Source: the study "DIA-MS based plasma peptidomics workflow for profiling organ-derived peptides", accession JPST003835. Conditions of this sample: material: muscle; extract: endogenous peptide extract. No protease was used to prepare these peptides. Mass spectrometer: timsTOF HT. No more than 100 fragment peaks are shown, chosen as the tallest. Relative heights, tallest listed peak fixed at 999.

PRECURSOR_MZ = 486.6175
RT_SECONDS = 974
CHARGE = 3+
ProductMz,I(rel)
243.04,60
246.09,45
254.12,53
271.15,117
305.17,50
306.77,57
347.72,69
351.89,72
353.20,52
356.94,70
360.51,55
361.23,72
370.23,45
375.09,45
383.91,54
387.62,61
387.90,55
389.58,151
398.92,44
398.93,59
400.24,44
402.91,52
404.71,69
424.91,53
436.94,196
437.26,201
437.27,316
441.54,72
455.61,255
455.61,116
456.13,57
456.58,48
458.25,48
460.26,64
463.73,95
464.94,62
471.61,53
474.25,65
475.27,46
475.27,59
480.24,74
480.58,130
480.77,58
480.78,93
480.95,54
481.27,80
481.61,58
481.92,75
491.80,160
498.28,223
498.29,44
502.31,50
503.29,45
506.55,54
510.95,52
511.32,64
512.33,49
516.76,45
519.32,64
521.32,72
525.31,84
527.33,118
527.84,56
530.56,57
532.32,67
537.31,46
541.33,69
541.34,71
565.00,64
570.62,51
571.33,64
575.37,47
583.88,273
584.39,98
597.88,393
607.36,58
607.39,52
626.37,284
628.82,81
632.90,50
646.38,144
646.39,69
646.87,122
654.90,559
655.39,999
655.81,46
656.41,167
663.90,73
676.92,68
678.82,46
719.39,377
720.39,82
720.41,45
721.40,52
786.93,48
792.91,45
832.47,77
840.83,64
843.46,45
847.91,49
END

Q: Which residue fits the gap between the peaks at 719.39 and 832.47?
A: The two peaks differ by 113.08; this matches leucine or isoleucine (L/I), residue mass 113.08.

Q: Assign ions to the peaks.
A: 719.39 = y6; 832.47 = y7 +L; 480.78 = y8++ +K; 271.15 = b2 +NR; 498.28 = b4 +VQ; 626.37 = b5 +K; 370.23 = b6++ +L; 491.80 = b8++ +SR; 541.33 = b9++ +V; 597.88 = b10++ +I; 654.90 = b11++ +N; 246.09 = y2-H2O; 254.12 = b2-NH3; 353.20 = b3-NH3; 305.17 = b5-NH3++; 361.23 = b6-H2O++; 532.32 = b9-H2O++; 646.38 = b11-NH3++; 512.33 = internal RVQK

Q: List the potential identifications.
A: NRVQKLSRVINM [99%]

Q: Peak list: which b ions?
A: b2, b4, b5, b6, b8, b9, b10 and b11.